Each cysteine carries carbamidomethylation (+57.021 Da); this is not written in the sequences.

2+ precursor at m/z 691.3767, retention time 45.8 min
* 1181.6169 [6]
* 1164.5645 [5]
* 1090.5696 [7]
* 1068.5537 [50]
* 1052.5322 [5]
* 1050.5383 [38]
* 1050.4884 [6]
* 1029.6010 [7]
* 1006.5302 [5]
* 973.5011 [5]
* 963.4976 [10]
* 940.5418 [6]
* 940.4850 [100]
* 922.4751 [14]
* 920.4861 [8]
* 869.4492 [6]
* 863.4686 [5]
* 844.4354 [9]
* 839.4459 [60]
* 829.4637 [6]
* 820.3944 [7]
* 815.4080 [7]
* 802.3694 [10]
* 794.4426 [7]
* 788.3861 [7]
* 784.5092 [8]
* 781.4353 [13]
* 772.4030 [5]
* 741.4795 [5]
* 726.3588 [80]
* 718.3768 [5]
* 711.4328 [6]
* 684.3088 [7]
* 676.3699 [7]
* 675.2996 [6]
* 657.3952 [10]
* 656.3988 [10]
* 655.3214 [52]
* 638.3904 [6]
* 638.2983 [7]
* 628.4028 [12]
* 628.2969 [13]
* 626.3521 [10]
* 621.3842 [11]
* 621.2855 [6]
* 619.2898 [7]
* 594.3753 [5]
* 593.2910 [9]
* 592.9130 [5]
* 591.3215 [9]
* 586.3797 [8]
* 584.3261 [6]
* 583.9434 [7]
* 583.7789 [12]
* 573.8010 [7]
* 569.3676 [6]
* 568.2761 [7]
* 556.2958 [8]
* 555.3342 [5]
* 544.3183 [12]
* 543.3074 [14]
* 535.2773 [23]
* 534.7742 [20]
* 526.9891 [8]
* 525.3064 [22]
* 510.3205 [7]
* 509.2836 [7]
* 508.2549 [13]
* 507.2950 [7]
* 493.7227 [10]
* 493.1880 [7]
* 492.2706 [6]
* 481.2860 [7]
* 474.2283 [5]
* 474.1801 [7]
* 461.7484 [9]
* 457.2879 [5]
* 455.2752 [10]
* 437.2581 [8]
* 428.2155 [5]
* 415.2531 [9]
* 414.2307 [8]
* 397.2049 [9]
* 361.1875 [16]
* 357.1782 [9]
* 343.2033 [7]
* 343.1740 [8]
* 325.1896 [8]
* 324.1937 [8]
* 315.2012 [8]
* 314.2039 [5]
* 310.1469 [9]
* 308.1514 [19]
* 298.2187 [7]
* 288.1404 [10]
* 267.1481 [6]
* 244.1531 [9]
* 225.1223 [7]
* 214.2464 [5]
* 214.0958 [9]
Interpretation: SLLQTLAFFGER
Certainty: 99%
Theoretical neutral mass: 1380.7402 Da
Matched intensity: 49%
Bond coverage: 8 of 11
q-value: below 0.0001
Protein match: AmpG protein (CCNA_00136, A0A0H3C4J9)
Residues: 12-23
Protein's organism: Caulobacter vibrioides
Observed mass: 1380.739 Da
Peak labels:
314.2039	b3
343.1740	y3-H2O
361.1875	y3
461.7484	y8-H2O^2+
508.2549	y4
525.3064	b5-H2O
534.7742	y9^2+
535.2773	y9^2+ M+1
543.3074	b5
591.3215	y10^2+
628.4028	a6
638.2983	y5-NH3
638.3904	b6-H2O
655.3214	y5
656.3988	b6
726.3588	y6
839.4459	y7
922.4751	y8-H2O
940.4850	y8
1050.5383	y9-H2O
1068.5537	y9
1181.6169	y10

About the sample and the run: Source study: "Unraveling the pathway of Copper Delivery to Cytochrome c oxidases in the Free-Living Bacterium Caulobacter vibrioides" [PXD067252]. The sample comes from Caulobacter vibrioides NA1000. The sample: strain: NA1000; material: whole cells. Protease: trypsin. Spectra were acquired on timsTOF Pro.